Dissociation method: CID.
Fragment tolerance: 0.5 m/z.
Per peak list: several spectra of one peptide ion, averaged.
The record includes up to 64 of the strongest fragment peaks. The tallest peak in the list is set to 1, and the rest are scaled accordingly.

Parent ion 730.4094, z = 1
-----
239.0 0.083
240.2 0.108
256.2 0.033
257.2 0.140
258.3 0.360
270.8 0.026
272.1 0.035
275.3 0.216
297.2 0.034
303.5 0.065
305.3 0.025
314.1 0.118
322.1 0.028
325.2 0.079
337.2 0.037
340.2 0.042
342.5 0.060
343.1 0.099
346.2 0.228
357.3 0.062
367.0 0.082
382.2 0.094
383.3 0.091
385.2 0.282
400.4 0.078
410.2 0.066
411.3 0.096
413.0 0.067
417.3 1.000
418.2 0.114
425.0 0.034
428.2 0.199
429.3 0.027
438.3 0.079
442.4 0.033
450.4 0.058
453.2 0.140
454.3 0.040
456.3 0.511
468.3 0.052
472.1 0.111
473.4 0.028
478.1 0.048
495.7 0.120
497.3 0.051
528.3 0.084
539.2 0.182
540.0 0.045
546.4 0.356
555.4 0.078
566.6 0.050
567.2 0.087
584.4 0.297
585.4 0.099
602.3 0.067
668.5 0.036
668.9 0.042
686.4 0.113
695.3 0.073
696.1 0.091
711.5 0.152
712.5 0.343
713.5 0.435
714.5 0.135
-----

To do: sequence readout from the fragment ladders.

Precursor record: m/z 730.4094 | charge 1+ | neutral mass 729.402 Da.

Starting from water plus a proton (19.018), the y series reads from the C-terminus:
y2 275.3: +256.3 = possibly K/Q + K/Q
y3 346.2: +70.9 = A
y4 417.3: +71.1 = A
y5 546.4: +129.1 = E
Difference between MH+ and the last y ion: 184.0 = a gap consistent with A + L/I, or P + S

b ions in order from the N-terminus, measured from a proton (1.007):
b ion 314.1: +313.1 = an open gap
b ion 385.2: +71.1 = A
b ion 456.3: +71.1 = A
b ion 584.4: +128.1 = K/Q
How far from the last b ion to MH+ minus water? 128.0 = K/Q

Partial sequence: {184.0}EAA(K/Q)(K/Q).

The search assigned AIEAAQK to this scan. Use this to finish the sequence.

The gap of 184.0 is AI, calculated 184.121.
Total: 729.402 Da calculated, 729.402 Da from the precursor.

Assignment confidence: very strong, 99%
Assignments: 257.2 -> y2-H2O, 258.3 -> y2-NH3, 275.3 -> y2, 314.1 -> b3, 346.2 -> y3, 385.2 -> b4, 417.3 -> y4, 418.2 -> y4 iso1, 428.2 -> a5, 456.3 -> b5, 528.3 -> y5-H2O, 546.4 -> y5, 584.4 -> b6, 585.4 -> b6 iso1, 712.5 -> precursor-H2O, 713.5 -> precursor-NH3